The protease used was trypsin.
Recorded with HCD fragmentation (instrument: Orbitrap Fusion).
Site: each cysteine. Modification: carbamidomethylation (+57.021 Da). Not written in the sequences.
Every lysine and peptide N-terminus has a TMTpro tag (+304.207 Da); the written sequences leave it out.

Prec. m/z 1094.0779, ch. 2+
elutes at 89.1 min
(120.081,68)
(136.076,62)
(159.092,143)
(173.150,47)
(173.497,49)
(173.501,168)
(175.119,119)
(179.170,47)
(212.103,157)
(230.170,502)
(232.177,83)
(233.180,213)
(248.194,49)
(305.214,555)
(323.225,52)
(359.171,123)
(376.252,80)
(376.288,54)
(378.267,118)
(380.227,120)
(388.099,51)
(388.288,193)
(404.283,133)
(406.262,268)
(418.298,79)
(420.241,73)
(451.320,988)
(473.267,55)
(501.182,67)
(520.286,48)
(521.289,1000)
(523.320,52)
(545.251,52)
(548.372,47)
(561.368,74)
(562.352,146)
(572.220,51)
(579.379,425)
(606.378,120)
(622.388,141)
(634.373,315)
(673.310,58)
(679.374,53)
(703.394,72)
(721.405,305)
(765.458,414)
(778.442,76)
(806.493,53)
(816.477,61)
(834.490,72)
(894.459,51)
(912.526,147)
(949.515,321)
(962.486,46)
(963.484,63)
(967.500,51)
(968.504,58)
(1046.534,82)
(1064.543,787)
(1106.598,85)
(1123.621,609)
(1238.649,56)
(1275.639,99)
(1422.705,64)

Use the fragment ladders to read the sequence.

The precursor at m/z 1094.0779 with charge 2+ has a neutral mass of 2186.141 Da.

Starting from water plus a proton (19.018), the y series reads from the C-terminus:
y1 451.320: +432.302 = K(+304.21)
y2 579.379: +128.059 = Q
y3 765.458: +186.079 = W
y4 912.526: +147.068 = F
y6 1123.621: +211.095 = a gap that could be N + P
y7 1238.649: +115.028 = D
Last y -> MH+ (whole peptide): 948.50 = an unread stretch

b series from the N-terminal end, starting value H+ (1.007):
b1 406.262: +405.255 = T with the terminal +304.21
b2 521.289: +115.027 = D
b3 634.373: +113.084 = L/I
b4 721.405: +87.032 = S
b5 834.490: +113.085 = L/I
b6 949.515: +115.025 = D
b7 1064.543: +115.028 = D
b9 1275.639: +211.096 = a gap that could be N + P
b10 1422.705: +147.066 = F
Step from the final b ion to the whole peptide (MH+ - H2O): 746.43 = an unread stretch

Putting the steps together: TDLSLDD{211.096}FWQK. This is not a full sequence. L = Leu or Ile.

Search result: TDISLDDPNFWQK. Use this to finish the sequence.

211.096 Da is PN, whose residues add up to 211.096.
Peptide mass: 2186.150 Da (calculated).

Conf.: 99%
Assignments: 521.289 b2, 451.320 y1, 1064.543 b7, 1123.621 y6, 305.214 intact tag, 579.379 y2, 765.458 y3, 949.515 b6, 634.373 b3, 721.405 b4, 406.262 b1, 212.103 int. PN, 912.526 y4, 562.352 y2-17, 159.092 imm W, 359.171 int. PNF, 606.378 a3, 378.267 a1, 1275.639 b9, 1106.598 y6-17, 1046.534 b7-18, 561.368 y2-18, 834.490 b5, 703.394 b4-18, 120.081 imm F, 1422.705 b10, 816.477 b5-18, 673.310 int. PNFWQ, 1238.649 y7, 806.493 a5, 545.251 int. PNFW